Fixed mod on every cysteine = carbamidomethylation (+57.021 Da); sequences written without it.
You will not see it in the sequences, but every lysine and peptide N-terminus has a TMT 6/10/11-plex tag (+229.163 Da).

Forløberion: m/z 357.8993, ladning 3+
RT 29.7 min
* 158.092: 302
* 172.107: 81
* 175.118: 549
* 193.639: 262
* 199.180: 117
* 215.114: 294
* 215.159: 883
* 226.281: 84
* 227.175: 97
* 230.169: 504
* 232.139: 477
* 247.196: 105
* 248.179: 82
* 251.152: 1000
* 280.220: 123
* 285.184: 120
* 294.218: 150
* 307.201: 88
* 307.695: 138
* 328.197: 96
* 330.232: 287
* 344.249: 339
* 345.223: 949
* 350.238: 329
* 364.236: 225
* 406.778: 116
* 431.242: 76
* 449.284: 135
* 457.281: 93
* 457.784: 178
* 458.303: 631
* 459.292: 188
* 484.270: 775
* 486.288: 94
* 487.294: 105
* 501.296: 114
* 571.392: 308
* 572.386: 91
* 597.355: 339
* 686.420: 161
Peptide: RDILLGR
Chance of being right: 0.65
Other candidates: RDLLLGR (0.35)
Precursor neutral mass: 1070.676 Da
Ions assigned, taking the likeliest candidate: 158.092 y1-NH3 | 175.118 y1 | 193.639 b1 2+ | 199.180 internal IL-CO | 215.114 y2-NH3 | 227.175 internal IL | 230.169 tag ion | 232.139 y2 | 251.152 b2 2+ | 307.695 b3 2+ | 328.197 y3-NH3 | 345.223 y3 | 364.236 b4 2+ | 449.284 b6 2+ | 458.303 y4 | 484.270 b2-NH3 | 501.296 b2 | 571.392 y5 | 597.355 b3-NH3 | 686.420 y6

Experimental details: The sample analysed here came from Homo sapiens. Cell pellets lysed in SDT buffer, FASP trypsin digestion, TMT 6-plex labelling, high-pH reverse-phase fractionation, nanoLC C18 separation, Orbitrap data-dependent top10 HCD acquisition in positive mode. The sample: strain: SaOS-2; material: osteosarcoma cells; tmt mix: MST4 overexpression and empty vector control, three replicates each. Enzymatic digestion was performed using trypsin. The mass spectrometer used was Orbitrap Fusion, with HCD as the fragmentation method.